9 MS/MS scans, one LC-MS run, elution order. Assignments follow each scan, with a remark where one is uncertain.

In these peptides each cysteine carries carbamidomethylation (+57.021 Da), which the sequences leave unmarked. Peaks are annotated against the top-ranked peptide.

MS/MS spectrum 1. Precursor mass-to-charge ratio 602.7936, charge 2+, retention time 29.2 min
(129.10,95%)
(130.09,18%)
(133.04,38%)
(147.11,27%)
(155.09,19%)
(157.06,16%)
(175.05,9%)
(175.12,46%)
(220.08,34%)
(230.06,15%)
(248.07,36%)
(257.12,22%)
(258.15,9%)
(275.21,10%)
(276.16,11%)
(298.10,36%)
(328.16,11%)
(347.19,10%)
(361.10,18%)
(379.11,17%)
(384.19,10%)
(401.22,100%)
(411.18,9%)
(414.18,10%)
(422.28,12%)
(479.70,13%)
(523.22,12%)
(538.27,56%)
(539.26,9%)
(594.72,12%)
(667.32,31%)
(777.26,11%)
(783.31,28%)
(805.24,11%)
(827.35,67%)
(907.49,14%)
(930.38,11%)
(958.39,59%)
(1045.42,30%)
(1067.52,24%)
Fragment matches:
mz,ion
147.11,y1 +K
275.21,y2 +K
422.28,y3 +F
907.49,y7
1067.52,y8 +C
298.10,b2 +HC
411.18,b3 +I
783.31,b6 +QED
930.38,b7 +F
129.10,y1-H2O
130.09,y1-NH3
133.04,C(cam) immonium
Proposed sequence: HCIQEDFKK (confidence 0.99)
Monoisotopic mass: 1203.5706 Da; Error: +1.7 ppm

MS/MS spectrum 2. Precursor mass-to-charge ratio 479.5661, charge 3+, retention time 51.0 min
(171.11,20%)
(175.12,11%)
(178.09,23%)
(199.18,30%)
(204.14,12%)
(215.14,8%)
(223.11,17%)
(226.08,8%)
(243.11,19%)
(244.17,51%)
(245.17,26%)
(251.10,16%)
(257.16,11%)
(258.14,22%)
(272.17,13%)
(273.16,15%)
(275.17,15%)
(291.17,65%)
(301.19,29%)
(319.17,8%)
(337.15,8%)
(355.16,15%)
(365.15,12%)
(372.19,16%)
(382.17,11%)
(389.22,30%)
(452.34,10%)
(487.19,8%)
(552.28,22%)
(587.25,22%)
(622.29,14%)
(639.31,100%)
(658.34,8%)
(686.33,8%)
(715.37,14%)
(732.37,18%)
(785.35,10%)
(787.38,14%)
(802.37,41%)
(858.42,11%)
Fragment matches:
mz,ion
204.14,y2 +GK
301.19,y3 +P
587.25,b4
686.33,b5 +V
787.38,b6 +T
658.34,a5
Proposed sequence: WREDVTDAYPGK (confidence 0.90)
Monoisotopic mass: 1435.6732 Da; Error: +2.3 ppm

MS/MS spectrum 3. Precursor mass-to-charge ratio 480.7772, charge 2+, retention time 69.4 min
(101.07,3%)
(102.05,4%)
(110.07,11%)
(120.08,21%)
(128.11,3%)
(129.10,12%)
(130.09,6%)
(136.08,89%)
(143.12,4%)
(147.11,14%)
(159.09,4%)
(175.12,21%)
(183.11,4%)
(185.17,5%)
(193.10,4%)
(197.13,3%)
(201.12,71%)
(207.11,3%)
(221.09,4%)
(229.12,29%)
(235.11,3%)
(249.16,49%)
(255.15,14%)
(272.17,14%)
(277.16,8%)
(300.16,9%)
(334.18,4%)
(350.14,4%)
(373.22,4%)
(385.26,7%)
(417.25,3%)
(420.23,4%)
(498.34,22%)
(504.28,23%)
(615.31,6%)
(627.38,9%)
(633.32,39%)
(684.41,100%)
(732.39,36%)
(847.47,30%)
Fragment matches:
mz,ion
175.12,y1 +R
272.17,y2 +P
385.26,y3 +I
498.34,y4 +I
627.38,y5 +E
684.41,y6 +G
847.47,y7 +Y
277.16,b2 +LY
334.18,b3 +G
255.15,y2-NH3
249.16,a2
193.10,int. YG-CO
221.09,int. YG
300.16,int. GEI
350.14,int. YGE
102.05,E immonium
136.08,Y immonium
Proposed sequence: LYGEIIPR (confidence 0.90)
Monoisotopic mass: 959.5440 Da; Error: -4.3 ppm

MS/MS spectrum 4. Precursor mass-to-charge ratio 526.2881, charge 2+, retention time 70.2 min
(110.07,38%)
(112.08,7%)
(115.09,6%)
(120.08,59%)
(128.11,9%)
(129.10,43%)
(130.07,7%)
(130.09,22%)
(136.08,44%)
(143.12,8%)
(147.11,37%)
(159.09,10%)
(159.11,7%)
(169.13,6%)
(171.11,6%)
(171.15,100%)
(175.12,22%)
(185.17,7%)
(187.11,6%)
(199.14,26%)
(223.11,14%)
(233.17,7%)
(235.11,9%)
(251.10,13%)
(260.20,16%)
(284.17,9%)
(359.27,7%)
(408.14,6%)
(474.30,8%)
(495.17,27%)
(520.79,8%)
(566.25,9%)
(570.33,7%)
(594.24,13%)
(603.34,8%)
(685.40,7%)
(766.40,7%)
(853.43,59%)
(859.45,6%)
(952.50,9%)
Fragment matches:
mz,ion
147.11,y1 +K
260.20,y2 +L
359.27,y3 +V
474.30,y4 +D
603.34,y5 +E
766.40,y6 +Y
853.43,y7 +S
952.50,y8 +V
199.14,b2 +VV
129.10,y1-H2O
130.09,y1-NH3
171.15,a2
159.11,int. VS-CO
187.11,int. VS
223.11,int. SY-CO
251.10,int. SY
495.17,int. SYED
136.08,Y immonium
Proposed sequence: VVSYEDVLK (confidence 0.99)
Monoisotopic mass: 1050.5597 Da; Error: +1.8 ppm

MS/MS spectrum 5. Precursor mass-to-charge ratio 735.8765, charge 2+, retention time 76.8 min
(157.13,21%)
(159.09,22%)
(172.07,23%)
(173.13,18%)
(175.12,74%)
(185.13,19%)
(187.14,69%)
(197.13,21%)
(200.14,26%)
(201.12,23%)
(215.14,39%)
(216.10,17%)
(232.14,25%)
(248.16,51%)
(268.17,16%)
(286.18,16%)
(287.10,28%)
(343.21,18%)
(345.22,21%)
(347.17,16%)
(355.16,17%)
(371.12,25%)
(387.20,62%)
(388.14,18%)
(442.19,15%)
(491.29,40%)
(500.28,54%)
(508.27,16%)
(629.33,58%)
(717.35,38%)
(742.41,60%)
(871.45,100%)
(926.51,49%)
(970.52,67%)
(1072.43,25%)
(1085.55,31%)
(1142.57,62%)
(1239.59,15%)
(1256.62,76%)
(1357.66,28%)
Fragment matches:
mz,ion
175.12,y1 +R
387.20,y3 +PD
500.28,y4 +L
629.33,y5 +E
742.41,y6 +I
871.45,y7 +E
970.52,y8 +V
1085.55,y9 +D
1142.57,y10 +G
1256.62,y11 +N
1357.66,y12 +T
215.14,b2 +IT
1239.59,y11-NH3
197.13,b2-H2O
187.14,a2
172.07,int. NG
216.10,int. TN
287.10,int. NGD
388.14,int. TNGD
Proposed sequence: ITNGDVEIELPDR (confidence 0.99)
Monoisotopic mass: 1469.7362 Da; Error: +1.5 ppm

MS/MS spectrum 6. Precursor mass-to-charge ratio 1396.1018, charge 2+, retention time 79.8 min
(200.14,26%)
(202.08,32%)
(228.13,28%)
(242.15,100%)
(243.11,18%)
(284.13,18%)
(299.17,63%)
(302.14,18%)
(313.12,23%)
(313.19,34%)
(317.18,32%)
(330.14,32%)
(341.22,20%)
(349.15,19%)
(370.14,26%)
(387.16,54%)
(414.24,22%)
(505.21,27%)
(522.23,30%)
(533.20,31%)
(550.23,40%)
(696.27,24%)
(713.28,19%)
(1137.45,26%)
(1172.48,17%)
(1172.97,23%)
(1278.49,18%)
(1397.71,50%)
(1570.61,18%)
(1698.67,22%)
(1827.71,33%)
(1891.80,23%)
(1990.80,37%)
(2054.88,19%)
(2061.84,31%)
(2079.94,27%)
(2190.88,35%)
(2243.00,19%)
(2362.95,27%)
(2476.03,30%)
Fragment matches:
mz,ion
317.18,y3 +QVA
202.08,b2 +SN
330.14,b3 +Q
387.16,b4 +G
550.23,b5 +Y
299.17,y3-H2O
313.12,b3-NH3
370.14,b4-NH3
533.20,b5-NH3
696.27,b6-NH3
1172.97,b22-NH3 2+
522.23,a5
284.13,int. AET-H2O
302.14,int. AET
313.19,int. ALQ
341.22,int. LQV
349.15,int. QGY
414.24,int. TALQ
Proposed sequence: SNQGYYGCTASNEHGAEYAETALQVA (confidence 0.60); or something else (confidence 0.40)

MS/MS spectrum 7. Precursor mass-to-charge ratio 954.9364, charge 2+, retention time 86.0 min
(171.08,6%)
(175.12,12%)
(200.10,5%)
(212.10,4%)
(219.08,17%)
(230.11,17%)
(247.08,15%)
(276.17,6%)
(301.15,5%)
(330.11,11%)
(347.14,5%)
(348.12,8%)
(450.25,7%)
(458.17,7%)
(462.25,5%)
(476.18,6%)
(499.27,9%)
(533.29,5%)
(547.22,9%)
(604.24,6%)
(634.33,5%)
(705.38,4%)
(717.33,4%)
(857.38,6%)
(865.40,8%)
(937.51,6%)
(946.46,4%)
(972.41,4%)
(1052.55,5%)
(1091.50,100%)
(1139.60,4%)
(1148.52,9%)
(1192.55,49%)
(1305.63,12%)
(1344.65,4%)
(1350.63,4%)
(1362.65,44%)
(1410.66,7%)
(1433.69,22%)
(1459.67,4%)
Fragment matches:
mz,ion
175.12,y1 +R
276.17,y2 +T
533.29,y4 +AW
634.33,y5 +T
705.38,y6 +A
865.40,y7 +C
1091.50,y9 +PE
1192.55,y10 +T
1305.63,y11 +L
1362.65,y12 +G
1433.69,y13 +A
247.08,b2 +DM
348.12,b3 +T
476.18,b4 +Q
547.22,b5 +A
604.24,b6 +G
717.33,b7 +L
1344.65,y12-H2O
330.11,b3-H2O
458.17,b4-H2O
219.08,a2
200.10,int. QA
212.10,int. TQ-H2O
230.11,int. TQ
301.15,int. TQA
Proposed sequence: DMTQAGLTPECATAWTR (confidence 0.99)
Monoisotopic mass: 1907.8506 Da; Error: +4.0 ppm

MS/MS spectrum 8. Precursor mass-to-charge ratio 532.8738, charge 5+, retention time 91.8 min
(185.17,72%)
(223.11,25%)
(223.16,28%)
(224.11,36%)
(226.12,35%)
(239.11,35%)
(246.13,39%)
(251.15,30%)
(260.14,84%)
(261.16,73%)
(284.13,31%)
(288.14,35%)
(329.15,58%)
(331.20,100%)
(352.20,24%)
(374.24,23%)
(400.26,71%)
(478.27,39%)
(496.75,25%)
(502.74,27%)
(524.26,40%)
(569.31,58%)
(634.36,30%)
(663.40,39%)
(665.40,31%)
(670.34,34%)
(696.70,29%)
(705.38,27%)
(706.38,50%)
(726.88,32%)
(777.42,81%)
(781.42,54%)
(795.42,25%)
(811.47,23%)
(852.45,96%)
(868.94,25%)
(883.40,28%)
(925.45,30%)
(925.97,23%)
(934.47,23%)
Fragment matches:
mz,ion
261.16,y2 +NK
374.24,y3 +I
569.31,y9 2+
670.34,y11 2+ +SD
726.88,y12 2+ +L
795.42,y13 2+ +H
868.94,y14 2+ +F
696.70,y17 3+ +THL
Proposed sequence: GLESWTHLFHLSDNRDQLHINK (confidence 0.90)
Monoisotopic mass: 2659.3255 Da; Error: +2.7 ppm

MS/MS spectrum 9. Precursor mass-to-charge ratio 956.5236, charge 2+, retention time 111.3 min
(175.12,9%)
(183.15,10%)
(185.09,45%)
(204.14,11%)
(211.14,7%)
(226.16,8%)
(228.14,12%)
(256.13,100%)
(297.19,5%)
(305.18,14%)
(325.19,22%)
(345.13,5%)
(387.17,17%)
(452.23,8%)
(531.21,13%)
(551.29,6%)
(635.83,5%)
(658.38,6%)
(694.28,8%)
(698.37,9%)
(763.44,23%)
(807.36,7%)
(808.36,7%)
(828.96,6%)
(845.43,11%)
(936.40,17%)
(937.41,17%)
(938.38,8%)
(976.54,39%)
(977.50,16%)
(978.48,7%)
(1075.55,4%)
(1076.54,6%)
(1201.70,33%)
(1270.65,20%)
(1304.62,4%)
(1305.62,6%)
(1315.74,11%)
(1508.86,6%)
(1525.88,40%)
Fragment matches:
mz,ion
204.14,y2 +GK
305.18,y3 +T
976.54,y9
1201.70,y11 +PK
1315.74,y12 +N
658.38,y12 2+
1525.88,y14 +PI
763.44,y14 2+
828.96,y15 2+ +M
185.09,b2 +(+42.01)-AA
256.13,b3 +A
387.17,b4 +M
1508.86,y14-NH3
228.14,a3
183.15,int. PI-CO
211.14,int. PI
226.16,int. PK
325.19,int. PIN
Proposed sequence: (+42.01)-AAAMPINPKPFLNSLTGK (confidence 0.90)
Monoisotopic mass: 1911.0288 Da; Error: +2.0 ppm

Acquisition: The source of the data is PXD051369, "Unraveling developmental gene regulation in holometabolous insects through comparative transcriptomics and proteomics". Sample origin: Bombyx mori. Sample details: material: whole animal; time: pupa, day 3 post-pupation; stage: pupa. The digestion used trypsin. MS instrument: Orbitrap Exploris 480 | fragmentation: HCD.